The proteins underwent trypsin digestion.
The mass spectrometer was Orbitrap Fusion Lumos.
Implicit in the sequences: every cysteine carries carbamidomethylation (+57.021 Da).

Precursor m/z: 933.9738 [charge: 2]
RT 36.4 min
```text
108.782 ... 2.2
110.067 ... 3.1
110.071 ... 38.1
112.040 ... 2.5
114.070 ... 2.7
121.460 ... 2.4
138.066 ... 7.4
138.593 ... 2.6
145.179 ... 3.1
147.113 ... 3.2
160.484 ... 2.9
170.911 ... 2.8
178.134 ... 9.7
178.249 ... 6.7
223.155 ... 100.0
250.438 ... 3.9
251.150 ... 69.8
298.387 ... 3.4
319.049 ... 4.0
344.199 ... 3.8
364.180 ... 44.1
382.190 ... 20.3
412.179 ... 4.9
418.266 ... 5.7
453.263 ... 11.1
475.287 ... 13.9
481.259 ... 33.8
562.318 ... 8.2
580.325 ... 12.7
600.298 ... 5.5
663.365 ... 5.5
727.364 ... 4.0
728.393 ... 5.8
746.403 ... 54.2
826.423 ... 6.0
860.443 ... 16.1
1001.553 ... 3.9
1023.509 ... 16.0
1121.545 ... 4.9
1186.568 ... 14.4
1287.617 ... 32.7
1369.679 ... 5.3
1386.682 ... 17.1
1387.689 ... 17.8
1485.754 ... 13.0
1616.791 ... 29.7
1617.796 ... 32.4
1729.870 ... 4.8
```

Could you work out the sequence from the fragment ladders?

The precursor at m/z 933.9738 with charge 2+ has a neutral mass of 1865.933 Da.

The y ions, taken from the C-terminus, build up from water plus a proton (19.018):
y1 147.113: +128.095 = K
y 418.266: +271.153 = a gap (residues unknown)
y 475.287: +57.021 = G
y 562.318: +87.031 = S
y 746.403: +184.085 = perhaps P + S (order unknown)
y 860.443: +114.040 = N
y 1023.509: +163.066 = Y
y 1186.568: +163.059 = Y
y 1287.617: +101.049 = T
y 1386.682: +99.065 = V
y 1485.754: +99.072 = V
y 1616.791: +131.037 = M
y 1729.870: +113.079 = L/I
Going from the last y ion to the whole peptide (MH+): 137.07 = H

b series from the N-terminal end, starting value H+ (1.007):
b2 251.150: +250.143 = perhaps H + L/I (order unknown)
b3 382.190: +131.040 = M
b4 481.259: +99.069 = V
b5 580.325: +99.066 = V
b 1121.545: +541.220 = a gap (residues unknown)

These singly charged ions give only part of the sequence: HLMVVTYYN{184.085}SG{271.153}K. L stands for leucine or isoleucine, which have the same mass.

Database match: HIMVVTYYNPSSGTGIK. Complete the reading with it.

184.085 = PS (calculated 184.085)
271.153 = TGI (calculated 271.153)
Total: 1865.935 Da calculated, 1865.933 Da from the precursor.

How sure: 99%
Fragment matches: 147.113 [y1], 418.266 [y4], 475.287 [y5], 562.318 [y6], 746.403 [y8], 860.443 [y9], 1023.509 [y10], 1186.568 [y11], 1287.617 [y12], 1386.682 [y13], 1485.754 [y14], 1616.791 [y15], 1729.870 [y16], 251.150 [b2], 382.190 [b3], 481.259 [b4], 580.325 [b5], 1121.545 [b9], 728.393 [y8-H2O], 364.180 [b3-H2O], 663.365 [b6-H2O], 826.423 [b7-H2O], 223.155 [a2], 453.263 [a4], 344.199 [internal IMV], 110.071 [Imm-H], 1387.689 [y13 isotope], 1617.796 [y15 isotope]